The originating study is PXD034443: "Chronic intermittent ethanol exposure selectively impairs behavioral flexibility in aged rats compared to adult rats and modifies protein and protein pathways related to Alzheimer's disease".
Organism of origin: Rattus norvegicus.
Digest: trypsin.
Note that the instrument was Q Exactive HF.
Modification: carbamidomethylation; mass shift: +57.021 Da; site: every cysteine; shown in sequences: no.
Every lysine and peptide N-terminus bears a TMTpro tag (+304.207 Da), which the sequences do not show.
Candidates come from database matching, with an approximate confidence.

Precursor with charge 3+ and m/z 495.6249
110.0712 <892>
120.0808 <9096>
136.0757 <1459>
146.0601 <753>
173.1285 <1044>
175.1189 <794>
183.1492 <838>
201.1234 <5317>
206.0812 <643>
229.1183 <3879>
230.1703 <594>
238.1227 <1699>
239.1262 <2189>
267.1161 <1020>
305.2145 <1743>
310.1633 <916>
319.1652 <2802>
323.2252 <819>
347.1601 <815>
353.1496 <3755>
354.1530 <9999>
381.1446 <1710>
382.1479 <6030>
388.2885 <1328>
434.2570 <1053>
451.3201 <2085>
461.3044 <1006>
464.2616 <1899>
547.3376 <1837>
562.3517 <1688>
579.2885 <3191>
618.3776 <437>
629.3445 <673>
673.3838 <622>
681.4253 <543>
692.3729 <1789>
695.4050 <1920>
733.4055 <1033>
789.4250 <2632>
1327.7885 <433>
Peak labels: 120.0808 F immonium; 305.2145 intact tag; 434.2570 b1; 451.3201 y1; 547.3376 b2; 618.3776 b3; 681.4253 y3; 733.4055 b4
Peptide candidates:
- EIADAFT(-18.01)K - leaning
Neutral mass: 1483.853 Da